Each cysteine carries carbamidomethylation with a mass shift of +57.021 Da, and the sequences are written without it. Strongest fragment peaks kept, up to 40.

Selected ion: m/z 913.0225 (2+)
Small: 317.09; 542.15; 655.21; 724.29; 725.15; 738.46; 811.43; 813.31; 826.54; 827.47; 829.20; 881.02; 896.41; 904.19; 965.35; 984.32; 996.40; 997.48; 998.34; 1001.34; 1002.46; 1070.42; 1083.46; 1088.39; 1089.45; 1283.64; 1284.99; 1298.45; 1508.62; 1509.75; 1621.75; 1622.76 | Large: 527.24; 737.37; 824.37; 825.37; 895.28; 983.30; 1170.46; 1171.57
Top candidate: EADIIISSTASPLPIIGK, secure
Mods: none | Formula: C82H141N19O27 | Theoretical neutral mass: 1824.0244 Da | Precursor mass error: +3.3 ppm | Share of listed intensity explained: 87% | Backbone bonds with an ion: 12 of 17 | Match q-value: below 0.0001 | From protein: Glutamyl-tRNA reductase (hemA, P0A6X2) | Taxon: Escherichia coli
Annotated peaks: 317.09 [y3], 527.24 [y5], 542.15 [b5], 655.21 [b6], 724.29 [b7-H2O], 737.37 [y7], 738.46 [y7 13C], 813.31 [y16^2+], 824.37 [y8], 825.37 [y8 13C], 829.20 [b8], 895.28 [y9], 896.41 [y9 13C], 904.19 [p-H2O^2+], 983.30 [b10-H2O], 996.40 [y10], 997.48 [y10 13C], 1001.34 [b10], 1002.46 [b10 13C], 1070.42 [b11-H2O], 1083.46 [y11], 1088.39 [b11], 1089.45 [b11 13C], 1170.46 [y12], 1171.57 [y12 13C], 1283.64 [y13], 1298.45 [b13], 1508.62 [b15], 1509.75 [y15], 1621.75 [b16], 1622.76 [b16 13C]

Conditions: The sample was prepared from Escherichia coli. The sample: material: cells. Proteolysis was carried out with trypsin. Tandem mass spectra were obtained on LTQ Orbitrap Elite by means of CID fragmentation. Low-resolution MS/MS; allow 0.5 m/z on fragment masses.